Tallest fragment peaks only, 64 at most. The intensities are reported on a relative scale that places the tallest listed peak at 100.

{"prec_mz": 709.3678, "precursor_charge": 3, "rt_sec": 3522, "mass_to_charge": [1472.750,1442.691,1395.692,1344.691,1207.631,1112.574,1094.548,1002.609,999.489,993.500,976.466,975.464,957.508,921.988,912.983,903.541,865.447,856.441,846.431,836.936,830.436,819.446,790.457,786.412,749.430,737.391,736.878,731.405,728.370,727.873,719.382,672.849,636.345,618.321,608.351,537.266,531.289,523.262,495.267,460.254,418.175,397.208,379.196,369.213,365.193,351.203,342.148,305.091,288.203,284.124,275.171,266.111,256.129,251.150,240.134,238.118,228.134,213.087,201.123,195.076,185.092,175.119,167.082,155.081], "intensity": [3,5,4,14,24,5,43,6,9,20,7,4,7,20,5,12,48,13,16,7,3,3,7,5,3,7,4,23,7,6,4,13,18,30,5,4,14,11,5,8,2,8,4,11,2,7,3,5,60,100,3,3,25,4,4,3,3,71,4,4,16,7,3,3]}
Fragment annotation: 175.12: y1; 185.09: a2; 195.08: b2-H2O; 201.12: int(TV); 213.09: b2; 228.13: int(VQ); 251.15: int(HL); 256.13: a3; 266.11: b3-H2O; 284.12: b3; 288.20: y2; 365.19: int(VQH); 369.21: a4; 379.20: b4-H2O; 397.21: b4; 460.25: y4; 531.29: y5; 537.27: b6-H2O; 618.32: y6; 672.85: y12^2; 727.87: y13-H2O^2; 728.37: y13-NH3^2; 731.41: y7; 736.88: y13^2; 786.41: y14^2; 836.94: y15^2; 846.43: y8; 856.44: y16-H2O^2; 865.45: y16^2; 912.98: y17-H2O^2; 921.99: y17^2; 957.51: y18^2; 976.47: y9-NH3; 993.50: y9; 1094.55: y10; 1207.63: y11; 1344.69: y12; 1395.69: b13; 1472.75: y13
Best match: [+26.0157]-EGAIGTVQHLTFDLSAGDLR
ID confidence: probable, 90%
Not ruled out: none in contention
Calculated mass: 2125.0804 Da; Error: +0.6 ppm; Matched intensity: 83%; Taxon: Synechocystis sp.

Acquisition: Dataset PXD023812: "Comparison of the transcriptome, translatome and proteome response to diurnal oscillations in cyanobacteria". The sample was obtained from Synechocystis sp. PCC 6803 substr. GT-I. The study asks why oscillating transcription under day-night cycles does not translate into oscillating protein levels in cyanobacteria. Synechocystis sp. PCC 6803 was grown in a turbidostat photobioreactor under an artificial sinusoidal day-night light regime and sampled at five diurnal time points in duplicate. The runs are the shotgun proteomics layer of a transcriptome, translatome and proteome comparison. Recorded for this sample: strain: PCC 6803 substrain GT-I; material: cells; medium: BG-11; setting: turbidostat photobioreactor, artificial day-night light regime, 7% CO2. Protein digestion was performed with trypsin. Measured on Q Exactive HF (HCD).